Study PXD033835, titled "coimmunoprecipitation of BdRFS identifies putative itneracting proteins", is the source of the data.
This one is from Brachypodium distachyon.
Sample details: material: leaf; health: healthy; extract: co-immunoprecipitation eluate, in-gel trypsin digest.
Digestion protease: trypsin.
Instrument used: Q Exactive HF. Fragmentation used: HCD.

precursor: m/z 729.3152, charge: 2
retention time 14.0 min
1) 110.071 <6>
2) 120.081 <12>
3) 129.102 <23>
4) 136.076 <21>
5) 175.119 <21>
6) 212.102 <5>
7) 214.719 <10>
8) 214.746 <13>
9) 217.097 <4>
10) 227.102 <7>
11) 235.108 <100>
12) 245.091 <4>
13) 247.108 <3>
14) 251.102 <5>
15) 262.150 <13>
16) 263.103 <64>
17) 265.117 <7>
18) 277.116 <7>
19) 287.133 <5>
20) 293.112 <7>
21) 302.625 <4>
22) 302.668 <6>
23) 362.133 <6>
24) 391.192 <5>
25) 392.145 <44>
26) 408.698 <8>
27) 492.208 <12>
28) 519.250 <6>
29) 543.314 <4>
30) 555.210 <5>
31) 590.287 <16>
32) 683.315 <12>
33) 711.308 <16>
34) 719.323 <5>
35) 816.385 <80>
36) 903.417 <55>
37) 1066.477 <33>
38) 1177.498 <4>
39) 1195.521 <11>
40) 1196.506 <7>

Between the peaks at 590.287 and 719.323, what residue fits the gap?
The gap is 129.036, which matches glutamate (E), residue mass 129.043.

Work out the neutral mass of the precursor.
The value is 1456.616 Da, the product of (m/z − 1.00728) and 2.

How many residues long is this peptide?
Residues: 12.

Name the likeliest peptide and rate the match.
1. DFEYSPEAQESR [99%]

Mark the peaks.
120.08: imm. F
136.08: imm. Y
175.12: y1
227.10: int. PE
235.11: a2
245.09: b2-H2O
251.10: int. YS
262.15: y2
263.10: b2
265.12: int. EY-CO
277.12: int. FE
293.11: int. EY
391.19: y3
392.15: b3
408.70: y7(2+)
519.25: y4
555.21: b4
590.29: y5
719.32: y6
816.39: y7
903.42: y8
1066.48: y9
1177.50: y10-H2O
1195.52: y10

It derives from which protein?
V-type proton ATPase subunit C (VatpC, C6ZDC2), residues 256 to 267.

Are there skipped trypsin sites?
Missed cleavages: none.

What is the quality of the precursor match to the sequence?
We calculate m/z 729.3126, so the error is +3.6 ppm.